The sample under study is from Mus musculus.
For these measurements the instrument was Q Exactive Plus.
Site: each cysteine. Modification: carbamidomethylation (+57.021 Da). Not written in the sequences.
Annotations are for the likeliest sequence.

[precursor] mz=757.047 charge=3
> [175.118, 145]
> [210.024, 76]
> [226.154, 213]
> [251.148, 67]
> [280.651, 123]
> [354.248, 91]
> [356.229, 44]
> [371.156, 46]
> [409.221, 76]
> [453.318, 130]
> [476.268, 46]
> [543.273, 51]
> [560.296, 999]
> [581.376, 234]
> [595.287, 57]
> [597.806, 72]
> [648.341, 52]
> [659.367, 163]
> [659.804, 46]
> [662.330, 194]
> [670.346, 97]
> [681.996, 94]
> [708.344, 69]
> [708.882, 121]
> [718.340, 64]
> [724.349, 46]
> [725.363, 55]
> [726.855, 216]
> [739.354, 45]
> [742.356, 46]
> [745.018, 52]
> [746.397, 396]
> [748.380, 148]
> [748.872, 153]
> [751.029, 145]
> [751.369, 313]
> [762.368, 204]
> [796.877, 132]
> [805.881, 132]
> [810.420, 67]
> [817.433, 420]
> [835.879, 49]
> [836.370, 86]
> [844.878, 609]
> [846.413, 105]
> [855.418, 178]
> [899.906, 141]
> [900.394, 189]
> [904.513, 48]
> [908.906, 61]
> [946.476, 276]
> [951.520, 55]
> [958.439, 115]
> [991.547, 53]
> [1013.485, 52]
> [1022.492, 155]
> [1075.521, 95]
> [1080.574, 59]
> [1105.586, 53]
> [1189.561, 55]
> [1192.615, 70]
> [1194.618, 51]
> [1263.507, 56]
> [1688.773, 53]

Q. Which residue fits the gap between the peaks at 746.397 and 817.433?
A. The gap equals 71.036 and corresponds to alanine (A), which has a residue mass of 71.037.

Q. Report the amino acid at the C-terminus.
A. The residue is arginine (R).

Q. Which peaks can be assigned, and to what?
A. 175.118 = y1 +R; 560.296 = y4 +PCK; 280.651 = y4(2+); 659.367 = y5 +V; 746.397 = y6 +S; 817.433 = y7 +A; 409.221 = y7(2+); 946.476 = y8 +E; 1075.521 = y9 +E; 1189.561 = y10 +N; 595.287 = y10(2+); 659.804 = y11(2+) +E; 1688.773 = y15; 844.878 = y15(2+); 908.906 = y16(2+) +Q; 958.439 = y17(2+) +V; 1022.492 = y18(2+) +K; 681.996 = y18(3+); 226.154 = b2 +PK; 354.248 = b3 +K; 453.318 = b4 +V; 581.376 = b5 +Q; 951.520 = b9; 476.268 = b9(2+); 1080.574 = b10 +E; 1194.618 = b11 +N; 597.806 = b11(2+); 662.330 = b12(2+) +E; 726.855 = b13(2+) +E; 762.368 = b14(2+) +A; 805.881 = b15(2+) +S; 855.418 = b16(2+) +V; 543.273 = y4-17; 835.879 = y15-18(2+); 836.370 = y15-17(2+); 899.906 = y16-18(2+); 900.394 = y16-17(2+); 1013.485 = y18-18(2+); 718.340 = b13-17(2+); 796.877 = b15-18(2+); 846.413 = b16-18(2+); 751.369 = parent-17(3+); 356.229 = KVQ internal; 371.156 = PTGD internal

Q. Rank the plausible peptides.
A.
- PKKVQPTGDENEEASVPCKR - almost certain, 99%